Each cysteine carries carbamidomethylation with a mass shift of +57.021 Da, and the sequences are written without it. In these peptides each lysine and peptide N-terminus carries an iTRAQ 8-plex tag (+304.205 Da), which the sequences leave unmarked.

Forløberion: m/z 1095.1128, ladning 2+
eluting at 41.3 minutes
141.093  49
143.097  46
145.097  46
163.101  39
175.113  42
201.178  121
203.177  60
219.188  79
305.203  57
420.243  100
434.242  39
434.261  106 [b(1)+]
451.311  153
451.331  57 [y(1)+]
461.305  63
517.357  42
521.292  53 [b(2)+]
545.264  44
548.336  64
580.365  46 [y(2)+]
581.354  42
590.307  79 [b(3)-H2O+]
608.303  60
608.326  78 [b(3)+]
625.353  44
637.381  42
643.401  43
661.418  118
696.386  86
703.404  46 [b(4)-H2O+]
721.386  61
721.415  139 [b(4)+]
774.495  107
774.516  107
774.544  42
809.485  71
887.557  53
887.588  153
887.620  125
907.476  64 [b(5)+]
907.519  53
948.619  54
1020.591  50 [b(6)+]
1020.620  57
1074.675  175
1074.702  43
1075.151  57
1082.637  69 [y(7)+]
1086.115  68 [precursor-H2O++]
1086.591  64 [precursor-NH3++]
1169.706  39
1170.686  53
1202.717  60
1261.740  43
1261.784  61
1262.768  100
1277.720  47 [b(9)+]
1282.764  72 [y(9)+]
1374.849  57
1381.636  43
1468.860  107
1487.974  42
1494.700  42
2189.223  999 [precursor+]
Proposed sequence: ESSIWLSLGGFQEK, 99%
Error: +5.5 ppm; Share of listed intensity explained: 38%; Precursor neutral mass: 2188.211 Da; Stretches of unproven order: L8-G9, G10-Q12

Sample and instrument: The sample was sourced from Arachis hypogaea. The proteins had been digested by trypsin. Acquisition instrument: TripleTOF 5600.